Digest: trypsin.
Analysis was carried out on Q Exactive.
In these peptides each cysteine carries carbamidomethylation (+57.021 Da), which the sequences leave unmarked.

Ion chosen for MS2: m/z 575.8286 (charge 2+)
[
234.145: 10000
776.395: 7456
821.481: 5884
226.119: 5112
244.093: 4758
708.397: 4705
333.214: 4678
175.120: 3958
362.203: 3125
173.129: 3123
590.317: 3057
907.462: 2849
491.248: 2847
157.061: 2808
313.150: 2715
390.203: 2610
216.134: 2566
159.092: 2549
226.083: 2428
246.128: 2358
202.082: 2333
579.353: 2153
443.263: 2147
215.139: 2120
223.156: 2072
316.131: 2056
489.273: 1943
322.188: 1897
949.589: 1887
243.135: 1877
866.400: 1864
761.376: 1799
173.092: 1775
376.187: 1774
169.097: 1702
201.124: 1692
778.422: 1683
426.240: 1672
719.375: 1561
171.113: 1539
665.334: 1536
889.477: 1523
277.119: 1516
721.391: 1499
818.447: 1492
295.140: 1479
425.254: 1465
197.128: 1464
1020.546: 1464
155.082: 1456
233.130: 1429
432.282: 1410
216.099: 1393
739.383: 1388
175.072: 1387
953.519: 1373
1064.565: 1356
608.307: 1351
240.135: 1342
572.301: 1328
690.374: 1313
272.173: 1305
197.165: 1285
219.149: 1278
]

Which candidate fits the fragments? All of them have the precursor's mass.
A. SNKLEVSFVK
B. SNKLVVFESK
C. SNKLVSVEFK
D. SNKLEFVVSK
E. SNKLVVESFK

Answer: D

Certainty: secure
Matched peaks: 234.145 [y2], 333.214 [y3], 432.282 [y4], 579.353 [y5], 708.397 [y6], 821.481 [y7], 949.589 [y8], 202.082 [b2], 443.263 [b4], 572.301 [b5], 719.375 [b6], 818.447 [b7], 216.134 [y2-H2O], 690.374 [y6-H2O], 313.150 [b3-NH3], 425.254 [b4-H2O], 426.240 [b4-NH3], 376.187 [int. EFV], 390.203 [int. LEF], 489.273 [int. LEFV]